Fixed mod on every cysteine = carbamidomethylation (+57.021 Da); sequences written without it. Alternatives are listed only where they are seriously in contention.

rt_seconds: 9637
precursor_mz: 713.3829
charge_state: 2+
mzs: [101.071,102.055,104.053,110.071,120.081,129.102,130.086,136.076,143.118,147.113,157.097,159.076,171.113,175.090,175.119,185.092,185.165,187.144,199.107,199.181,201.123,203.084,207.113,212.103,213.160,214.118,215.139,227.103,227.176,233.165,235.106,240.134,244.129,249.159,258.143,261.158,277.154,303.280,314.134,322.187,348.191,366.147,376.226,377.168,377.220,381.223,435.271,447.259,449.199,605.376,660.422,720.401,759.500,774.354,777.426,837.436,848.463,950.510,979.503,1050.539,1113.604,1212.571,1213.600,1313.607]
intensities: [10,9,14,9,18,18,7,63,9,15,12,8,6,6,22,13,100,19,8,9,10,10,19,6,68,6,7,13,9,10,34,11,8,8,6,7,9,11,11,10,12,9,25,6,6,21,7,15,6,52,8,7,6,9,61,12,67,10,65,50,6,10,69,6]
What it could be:
* VIYAMAGDGLLFR 0.99
Modifications: none | Molecular formula: C66H104N16O17S | Explained intensity: 73% | Cleavages seen: 10 of 12 | Protein: Solute carrier family 7 member 14 (SLC7A14, Q8TBB6) | Location: 360-372
Fragment ions: 104.053 immonium M, 120.081 immonium F, 136.076 immonium Y, 143.118 internal-GL-CO, 171.113 internal-GL, 175.090 internal-AM-CO, 175.119 y(1), 185.165 a(2), 199.181 internal-LL-CO, 203.084 internal-AM, 207.113 internal-YA-CO, 213.160 b(2), 227.176 internal-LL, 233.165 internal-LF-CO, 235.106 internal-YA, 249.159 internal-IY-CO, 261.158 internal-LF, 277.154 internal-IY, 322.187 y(2), 348.191 internal-IYA, 366.147 internal-YAM, 376.226 b(3), 435.271 y(3), 447.259 b(4), 605.376 y(5), 720.401 y(6), 777.426 y(7), 848.463 y(8), 979.503 y(9), 1050.539 y(10), 1213.600 y(11)

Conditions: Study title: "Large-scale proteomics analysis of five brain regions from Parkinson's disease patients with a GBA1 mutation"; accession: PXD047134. organism=Homo sapiens. The sample: material: brain tissue; clinical group: control. Digestion: trypsin. Peptides were fragmented with HCD and the spectra were recorded on Q Exactive HF.